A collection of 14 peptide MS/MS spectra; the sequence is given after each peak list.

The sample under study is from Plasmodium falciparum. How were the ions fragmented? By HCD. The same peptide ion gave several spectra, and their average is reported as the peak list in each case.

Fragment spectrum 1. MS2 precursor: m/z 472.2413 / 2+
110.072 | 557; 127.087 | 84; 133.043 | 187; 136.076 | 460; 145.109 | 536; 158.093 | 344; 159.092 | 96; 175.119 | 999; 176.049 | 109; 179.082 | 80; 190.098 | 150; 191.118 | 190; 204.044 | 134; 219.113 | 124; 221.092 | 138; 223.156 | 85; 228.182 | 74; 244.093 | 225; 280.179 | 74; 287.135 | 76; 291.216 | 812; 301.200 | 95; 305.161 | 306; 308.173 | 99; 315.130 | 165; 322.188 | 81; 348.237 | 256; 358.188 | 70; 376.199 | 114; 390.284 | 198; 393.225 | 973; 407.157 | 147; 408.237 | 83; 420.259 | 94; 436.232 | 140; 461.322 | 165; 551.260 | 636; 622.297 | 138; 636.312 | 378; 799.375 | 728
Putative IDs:
  (+144.10)-YGADAFR	99%
Fragment assignments: 136.076 immonium Y, 145.109 whole tag, 158.093 y1-NH3, 175.119 y1, 191.118 internal-AF-CO, 219.113 internal-AF, 244.093 internal-GAD, 280.179 a1, 305.161 y2-NH3, 308.173 b1, 315.130 internal-GADA, 322.188 y2, 376.199 y3-NH3, 393.225 y3, 408.237 a3, 436.232 b3, 551.260 b4, 622.297 b5, 636.312 y6

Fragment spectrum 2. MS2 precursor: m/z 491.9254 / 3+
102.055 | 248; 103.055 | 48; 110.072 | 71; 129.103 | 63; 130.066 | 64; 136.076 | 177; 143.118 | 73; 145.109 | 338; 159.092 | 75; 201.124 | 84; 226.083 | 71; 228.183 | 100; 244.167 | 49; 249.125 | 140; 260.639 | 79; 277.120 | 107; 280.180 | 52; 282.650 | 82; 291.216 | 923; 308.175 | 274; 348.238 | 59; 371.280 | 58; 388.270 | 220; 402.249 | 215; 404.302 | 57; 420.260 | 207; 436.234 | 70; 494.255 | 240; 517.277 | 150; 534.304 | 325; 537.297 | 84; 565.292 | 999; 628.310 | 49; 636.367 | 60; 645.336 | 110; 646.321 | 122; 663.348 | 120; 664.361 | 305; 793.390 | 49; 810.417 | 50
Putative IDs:
  (+144.10)-YWAVFENEK(+144.10)	99%
Fragment assignments: 102.055 immonium E, 136.076 immonium Y, 145.109 whole tag, 159.092 immonium W, 249.125 internal-FE-CO, 277.120 internal-FE, 280.180 a1, 291.216 y1, 308.175 b1, 402.249 y2-H2O, 420.260 y2, 494.255 b2, 517.277 y3-NH3, 534.304 y3, 537.297 a3, 565.292 b3, 636.367 a4, 645.336 y4-H2O, 646.321 y4-NH3, 663.348 y4, 664.361 b4, 810.417 y5

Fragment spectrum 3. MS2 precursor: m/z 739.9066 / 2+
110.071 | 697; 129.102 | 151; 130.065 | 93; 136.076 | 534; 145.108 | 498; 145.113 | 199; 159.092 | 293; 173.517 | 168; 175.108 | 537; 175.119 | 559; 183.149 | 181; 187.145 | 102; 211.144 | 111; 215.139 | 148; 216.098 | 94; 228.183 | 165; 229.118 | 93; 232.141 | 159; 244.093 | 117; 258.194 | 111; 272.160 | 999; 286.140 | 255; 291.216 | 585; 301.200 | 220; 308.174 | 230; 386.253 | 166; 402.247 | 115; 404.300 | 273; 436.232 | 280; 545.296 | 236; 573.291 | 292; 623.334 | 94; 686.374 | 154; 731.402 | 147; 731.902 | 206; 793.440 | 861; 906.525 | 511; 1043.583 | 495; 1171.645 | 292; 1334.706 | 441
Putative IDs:
  (+144.10)-YQHIGLVAMFR	99%
Fragment assignments: 110.071 immonium H, 136.076 immonium Y, 145.108 whole tag, 175.119 y1, 308.174 b1, 436.232 b2, 545.296 a3, 573.291 b3, 623.334 y5, 686.374 b4, 793.440 y7, 906.525 y8, 1043.583 y9, 1171.645 y10

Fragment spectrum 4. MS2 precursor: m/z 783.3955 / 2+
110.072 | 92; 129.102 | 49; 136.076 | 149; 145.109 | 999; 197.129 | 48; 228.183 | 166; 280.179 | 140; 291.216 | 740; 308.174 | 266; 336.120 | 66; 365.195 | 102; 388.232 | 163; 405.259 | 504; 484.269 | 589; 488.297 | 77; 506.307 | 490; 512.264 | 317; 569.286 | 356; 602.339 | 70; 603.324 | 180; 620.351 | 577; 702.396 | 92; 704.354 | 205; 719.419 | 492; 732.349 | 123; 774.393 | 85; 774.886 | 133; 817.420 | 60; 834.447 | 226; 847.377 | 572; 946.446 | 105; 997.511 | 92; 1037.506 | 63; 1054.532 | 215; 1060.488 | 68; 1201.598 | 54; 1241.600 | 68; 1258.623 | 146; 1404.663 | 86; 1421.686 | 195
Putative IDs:
  (+144.10)-YGFGYDVNTNK(+144.10)	99%
Fragment assignments: 136.076 immonium Y, 145.109 whole tag, 280.179 a1, 291.216 y1, 308.174 b1, 336.120 internal-GYD, 365.195 b2, 388.232 y2-NH3, 405.259 y2, 484.269 a3, 488.297 y3-H2O, 506.307 y3, 512.264 b3, 569.286 b4, 602.339 y4-H2O, 603.324 y4-NH3, 620.351 y4, 702.396 y5-NH3, 704.354 a5, 719.419 y5, 732.349 b5, 774.393 precursor-H2O++, 774.886 precursor-NH3++, 817.420 y6-NH3, 834.447 y6, 847.377 b6, 946.446 b7, 997.511 y7, 1037.506 y8-NH3, 1054.532 y8, 1060.488 b8, 1201.598 y9, 1241.600 y10-NH3, 1258.623 y10

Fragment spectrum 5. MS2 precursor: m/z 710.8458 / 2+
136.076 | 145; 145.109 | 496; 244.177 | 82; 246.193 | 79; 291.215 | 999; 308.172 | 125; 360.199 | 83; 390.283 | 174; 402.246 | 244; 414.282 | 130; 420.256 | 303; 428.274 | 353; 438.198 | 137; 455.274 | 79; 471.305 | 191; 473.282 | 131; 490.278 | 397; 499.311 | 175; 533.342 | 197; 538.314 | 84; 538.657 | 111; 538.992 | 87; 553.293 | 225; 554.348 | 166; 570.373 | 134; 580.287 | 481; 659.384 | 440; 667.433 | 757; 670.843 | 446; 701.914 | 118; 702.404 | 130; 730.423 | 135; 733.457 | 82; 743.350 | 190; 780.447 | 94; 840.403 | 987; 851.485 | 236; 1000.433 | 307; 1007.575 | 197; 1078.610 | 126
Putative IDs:
  (+144.10)-YIC(+57.02)PYC(+57.02)EK(+144.10)	99%
Fragment assignments: 136.076 immonium Y, 145.109 whole tag, 291.215 y1, 308.172 b1, 402.246 y2-H2O, 420.256 y2, 553.293 a3, 580.287 y3, 743.350 y4, 840.403 y5, 1000.433 y6

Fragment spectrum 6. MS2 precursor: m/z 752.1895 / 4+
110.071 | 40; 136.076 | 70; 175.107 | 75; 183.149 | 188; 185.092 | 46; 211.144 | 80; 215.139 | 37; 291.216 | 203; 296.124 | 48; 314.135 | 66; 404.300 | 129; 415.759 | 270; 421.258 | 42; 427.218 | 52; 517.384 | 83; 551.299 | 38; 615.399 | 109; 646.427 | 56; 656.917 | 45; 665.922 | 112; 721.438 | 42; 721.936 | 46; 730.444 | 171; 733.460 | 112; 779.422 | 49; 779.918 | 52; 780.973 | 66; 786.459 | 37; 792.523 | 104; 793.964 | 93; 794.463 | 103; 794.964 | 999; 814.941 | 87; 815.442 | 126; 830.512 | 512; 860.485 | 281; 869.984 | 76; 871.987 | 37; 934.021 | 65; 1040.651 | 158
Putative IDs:
  (+144.10)-YIVK(+144.10)PLNLTEEMFVPIPSELLK(+144.10)	99%
Fragment assignments: 136.076 immonium Y, 183.149 internal-PL-CO, 185.092 internal-PS, 211.144 internal-PL, 215.139 internal-LT, 291.216 y1, 296.124 internal-PSE-H2O, 314.135 internal-PSE, 404.300 y2, 415.759 y6++, 421.258 b2, 427.218 internal-IPSE, 517.384 y3, 615.399 b8++, 646.427 y4, 656.917 b9-H2O++, 665.922 b9++, 721.438 b10-H2O++, 721.936 b10-NH3++, 730.444 b10++, 733.460 y5, 786.459 b11-NH3++, 792.523 b4, 794.964 b11++, 830.512 y6, 860.485 b12++, 934.021 b13++, 1040.651 y8

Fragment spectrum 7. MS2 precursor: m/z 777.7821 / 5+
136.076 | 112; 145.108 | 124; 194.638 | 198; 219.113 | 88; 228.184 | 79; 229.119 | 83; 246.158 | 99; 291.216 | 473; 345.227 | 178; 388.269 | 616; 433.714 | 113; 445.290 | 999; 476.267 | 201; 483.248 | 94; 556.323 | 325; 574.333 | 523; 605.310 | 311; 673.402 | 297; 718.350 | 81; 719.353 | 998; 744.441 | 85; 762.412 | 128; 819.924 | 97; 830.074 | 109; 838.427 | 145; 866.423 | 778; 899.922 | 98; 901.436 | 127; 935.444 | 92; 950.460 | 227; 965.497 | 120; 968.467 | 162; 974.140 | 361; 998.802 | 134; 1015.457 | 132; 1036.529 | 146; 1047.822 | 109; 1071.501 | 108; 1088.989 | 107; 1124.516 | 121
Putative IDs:
  (+144.10)-TVMENFVAFVDK(+144.10)C(+57.02)C(+57.02)AADDK(+144.10)EAC(+57.02)FAVEGPK(+144.10)	99%
Fragment assignments: 145.108 whole tag, 194.638 y2++, 219.113 internal-AF, 229.119 internal-VE, 246.158 b1, 291.216 y1, 345.227 b2, 388.269 y2, 445.290 y3, 476.267 b3, 556.323 y4-H2O, 574.333 y4, 605.310 b4, 673.402 y5, 719.353 b5, 744.441 y6, 762.412 y11++, 819.924 y12++, 830.074 y18+++, 838.427 a6, 866.423 b6, 901.436 y20+++, 950.460 y21+++, 965.497 b7, 974.140 y22+++, 998.802 b22+++, 1036.529 b8, 1047.822 b23+++, 1071.501 b24+++

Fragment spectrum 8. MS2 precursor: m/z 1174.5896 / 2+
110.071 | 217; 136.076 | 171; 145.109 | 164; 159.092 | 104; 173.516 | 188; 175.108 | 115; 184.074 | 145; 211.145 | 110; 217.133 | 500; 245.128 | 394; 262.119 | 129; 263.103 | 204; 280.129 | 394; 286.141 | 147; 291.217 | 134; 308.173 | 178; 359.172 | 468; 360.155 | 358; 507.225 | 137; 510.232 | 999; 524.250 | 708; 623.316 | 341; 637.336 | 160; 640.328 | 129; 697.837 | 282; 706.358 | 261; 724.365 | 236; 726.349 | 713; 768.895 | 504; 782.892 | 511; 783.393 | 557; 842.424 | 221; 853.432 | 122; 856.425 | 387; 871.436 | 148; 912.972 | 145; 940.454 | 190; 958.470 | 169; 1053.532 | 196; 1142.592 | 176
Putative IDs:
  (+144.10)-YSDITFSLAHDGLFLPFNF	99%
Fragment assignments: 110.071 immonium H, 136.076 immonium Y, 145.109 whole tag, 211.145 internal-LP, 217.133 internal-PF-CO, 245.128 internal-PF, 262.119 y2-H2O, 263.103 y2-NH3, 280.129 y2, 286.141 internal-DGL, 308.173 b1, 359.172 internal-PFN, 507.225 y4-NH3, 510.232 b3, 524.250 y4, 623.316 b4, 637.336 y5, 640.328 b10++, 697.837 b11++, 706.358 b5-H2O, 724.365 b5, 726.349 b12++, 782.892 b13++, 783.393 b13++ 13C, 853.432 b6-H2O, 856.425 b14++, 871.436 b6, 912.972 b15++, 940.454 b7-H2O, 958.470 b7, 1053.532 b8-H2O, 1142.592 b9

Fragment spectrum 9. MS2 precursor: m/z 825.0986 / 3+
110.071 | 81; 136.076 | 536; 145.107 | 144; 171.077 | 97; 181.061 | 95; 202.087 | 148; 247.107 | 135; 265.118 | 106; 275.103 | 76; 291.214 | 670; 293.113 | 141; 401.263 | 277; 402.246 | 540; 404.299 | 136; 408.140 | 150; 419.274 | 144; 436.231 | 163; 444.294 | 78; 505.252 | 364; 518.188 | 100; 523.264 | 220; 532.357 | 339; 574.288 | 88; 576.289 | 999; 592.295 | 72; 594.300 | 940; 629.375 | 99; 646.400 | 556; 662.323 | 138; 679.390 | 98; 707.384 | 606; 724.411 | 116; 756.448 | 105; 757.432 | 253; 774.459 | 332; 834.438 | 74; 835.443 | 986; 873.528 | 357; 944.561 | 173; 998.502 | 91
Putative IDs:
  (+144.10)-YAGSALQYEDVSTAVQNLQK(+144.10)	99%
Fragment assignments: 136.076 immonium Y, 145.107 whole tag, 265.118 internal-YE-CO, 275.103 internal-YE-H2O, 291.214 y1, 293.113 internal-YE, 401.263 y2-H2O, 402.246 y2-NH3, 408.140 internal-YED, 419.274 y2, 436.231 b3, 505.252 b4-H2O, 523.264 b4, 532.357 y3, 576.289 b5-H2O, 594.300 b5, 629.375 y4-NH3, 646.400 y4, 679.390 a6, 707.384 b6, 757.432 y5-NH3, 774.459 y5, 835.443 b7, 873.528 y6, 944.561 y7, 998.502 b8

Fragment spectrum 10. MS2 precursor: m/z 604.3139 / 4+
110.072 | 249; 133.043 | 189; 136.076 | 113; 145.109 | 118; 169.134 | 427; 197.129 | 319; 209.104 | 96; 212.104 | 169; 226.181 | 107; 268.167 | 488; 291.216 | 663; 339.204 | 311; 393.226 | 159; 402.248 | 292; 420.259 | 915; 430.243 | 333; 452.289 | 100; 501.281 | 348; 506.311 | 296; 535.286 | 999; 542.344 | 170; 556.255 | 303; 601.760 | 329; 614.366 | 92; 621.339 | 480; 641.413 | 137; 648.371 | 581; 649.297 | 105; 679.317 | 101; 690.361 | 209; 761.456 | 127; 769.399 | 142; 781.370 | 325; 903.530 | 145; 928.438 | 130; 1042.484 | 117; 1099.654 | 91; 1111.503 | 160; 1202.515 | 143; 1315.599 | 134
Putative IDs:
  (+144.10)-TFIDC(+57.02)FNC(+57.02)LPVAAIIDEK(+144.10)	99%
Fragment assignments: 133.043 immonium C(cam), 145.109 whole tag, 169.134 internal-PV-CO, 197.129 internal-PV, 268.167 internal-PVA, 291.216 y1, 339.204 internal-PVAA, 393.226 b2, 402.248 y2-H2O, 420.259 y2, 452.289 internal-PVAAI, 506.311 b3, 535.286 y3, 621.339 b4, 648.371 y4, 761.456 y5, 781.370 b5, 903.530 y7, 928.438 b6, 1042.484 b7, 1099.654 y9, 1202.515 b8, 1315.599 b9

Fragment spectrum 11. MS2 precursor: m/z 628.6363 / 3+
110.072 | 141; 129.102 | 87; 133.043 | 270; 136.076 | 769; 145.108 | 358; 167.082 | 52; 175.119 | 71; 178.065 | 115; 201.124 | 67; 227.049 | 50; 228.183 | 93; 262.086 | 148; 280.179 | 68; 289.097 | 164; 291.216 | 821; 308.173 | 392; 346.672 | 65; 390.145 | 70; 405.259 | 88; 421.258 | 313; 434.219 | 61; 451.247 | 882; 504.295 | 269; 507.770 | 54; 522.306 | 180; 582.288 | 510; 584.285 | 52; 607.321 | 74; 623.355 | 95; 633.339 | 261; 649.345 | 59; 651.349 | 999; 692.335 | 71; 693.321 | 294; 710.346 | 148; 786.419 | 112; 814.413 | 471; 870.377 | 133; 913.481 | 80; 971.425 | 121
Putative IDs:
  (+144.10)-YITEYVTC(+57.02)QMC(+57.02)K(+144.10)	99%
Fragment assignments: 133.043 immonium C(cam), 136.076 immonium Y, 145.108 whole tag, 201.124 internal-VT, 262.086 internal-TC(+57.02), 280.179 a1, 289.097 internal-C(+57.02)Q, 291.216 y1, 308.173 b1, 390.145 internal-TC(+57.02)Q, 421.258 b2, 434.219 y2-NH3, 451.247 y2, 504.295 b3-H2O, 522.306 b3, 582.288 y3, 623.355 a4, 633.339 b4-H2O, 651.349 b4, 692.335 y4-H2O, 693.321 y4-NH3, 710.346 y4, 786.419 a5, 814.413 b5, 870.377 y5, 913.481 b6, 971.425 y6

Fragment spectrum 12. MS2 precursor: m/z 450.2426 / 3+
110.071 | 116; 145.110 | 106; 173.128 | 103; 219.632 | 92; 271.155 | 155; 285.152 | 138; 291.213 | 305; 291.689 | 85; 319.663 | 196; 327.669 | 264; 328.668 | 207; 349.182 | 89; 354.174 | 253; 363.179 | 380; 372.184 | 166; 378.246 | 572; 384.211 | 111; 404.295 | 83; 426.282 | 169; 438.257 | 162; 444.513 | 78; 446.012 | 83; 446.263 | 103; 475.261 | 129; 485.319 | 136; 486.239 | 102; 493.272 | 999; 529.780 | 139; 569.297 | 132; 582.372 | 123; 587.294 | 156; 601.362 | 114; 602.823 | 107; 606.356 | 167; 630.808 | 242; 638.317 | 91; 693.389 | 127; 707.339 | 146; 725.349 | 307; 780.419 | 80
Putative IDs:
  (+144.10)-VHGMSSLDSK(+144.10)	99%
Fragment assignments: 110.071 immonium H, 145.110 whole tag, 219.632 b3++, 285.152 b4++, 291.213 y1, 319.663 b5-H2O++, 328.668 b5++, 363.179 b6-H2O++, 372.184 b6++, 378.246 y2, 438.257 b3, 475.261 y3-H2O, 486.239 b8++, 493.272 y3, 569.297 b4, 606.356 y4, 638.317 b5-H2O, 693.389 y5, 725.349 b6-H2O, 780.419 y6

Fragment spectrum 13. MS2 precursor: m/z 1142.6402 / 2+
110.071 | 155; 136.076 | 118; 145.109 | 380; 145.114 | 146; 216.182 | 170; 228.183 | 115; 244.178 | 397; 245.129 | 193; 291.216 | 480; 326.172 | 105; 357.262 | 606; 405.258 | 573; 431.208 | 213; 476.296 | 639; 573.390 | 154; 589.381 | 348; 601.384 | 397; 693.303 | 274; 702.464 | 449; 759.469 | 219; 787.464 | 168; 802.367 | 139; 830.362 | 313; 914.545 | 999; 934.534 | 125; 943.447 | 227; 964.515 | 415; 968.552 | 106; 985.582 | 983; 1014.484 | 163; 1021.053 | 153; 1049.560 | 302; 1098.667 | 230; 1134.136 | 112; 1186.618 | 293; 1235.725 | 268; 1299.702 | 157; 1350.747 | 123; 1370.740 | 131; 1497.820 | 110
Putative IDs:
  (+144.10)-VLPFWFDHIAPDILANK(+144.10)	99%
Fragment assignments: 110.071 immonium H, 145.109 whole tag, 216.182 a1, 244.178 b1, 245.129 internal-PF, 291.216 y1, 326.172 internal-PDI, 357.262 b2, 405.258 y2, 431.208 internal-PFW, 476.296 y3, 573.390 a4, 589.381 y4, 601.384 b4, 693.303 internal-PFWFD, 702.464 y5, 759.469 a5, 787.464 b5, 830.362 internal-PFWFDH, 914.545 y7, 934.534 b6, 964.515 y15++, 968.552 y8-NH3, 985.582 y8, 1021.053 y16++, 1049.560 b7, 1098.667 y9, 1134.136 precursor-NH3++, 1186.618 b8, 1235.725 y10, 1299.702 b9, 1350.747 y11, 1370.740 b10, 1497.820 y12

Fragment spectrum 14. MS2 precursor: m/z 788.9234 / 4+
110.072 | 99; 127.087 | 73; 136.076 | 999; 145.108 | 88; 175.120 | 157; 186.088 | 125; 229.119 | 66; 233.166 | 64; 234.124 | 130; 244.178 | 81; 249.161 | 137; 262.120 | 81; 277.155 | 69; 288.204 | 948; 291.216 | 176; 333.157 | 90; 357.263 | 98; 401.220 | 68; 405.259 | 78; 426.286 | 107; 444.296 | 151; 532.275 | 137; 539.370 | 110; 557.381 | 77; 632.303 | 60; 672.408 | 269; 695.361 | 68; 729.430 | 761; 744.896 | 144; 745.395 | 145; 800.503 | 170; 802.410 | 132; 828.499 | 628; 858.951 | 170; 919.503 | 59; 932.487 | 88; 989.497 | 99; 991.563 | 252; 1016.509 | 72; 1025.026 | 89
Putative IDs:
  (+144.10)-VLSLDGVYIANFLDVNNEIK(+144.10)DEDLR	99%
Fragment assignments: 136.076 immonium Y, 145.108 whole tag, 175.120 y1, 186.088 internal-AN, 229.119 internal-LD, 234.124 internal-NF-CO, 244.178 b1, 249.161 internal-YI-CO, 262.120 internal-NF, 277.155 internal-YI, 288.204 y2, 333.157 internal-ANF, 357.263 b2, 426.286 b3-H2O, 444.296 b3, 532.275 y4, 539.370 b4-H2O, 557.381 b4, 632.303 internal-K(+144.10)DED, 672.408 b5, 695.361 y10++, 729.430 b6, 744.896 y11++, 745.395 y11++ 13C, 800.503 a7, 802.410 y12++, 828.499 b7, 858.951 y13++, 919.503 y6, 932.487 y14++, 991.563 b8, 1016.509 y16-NH3++, 1025.026 y16++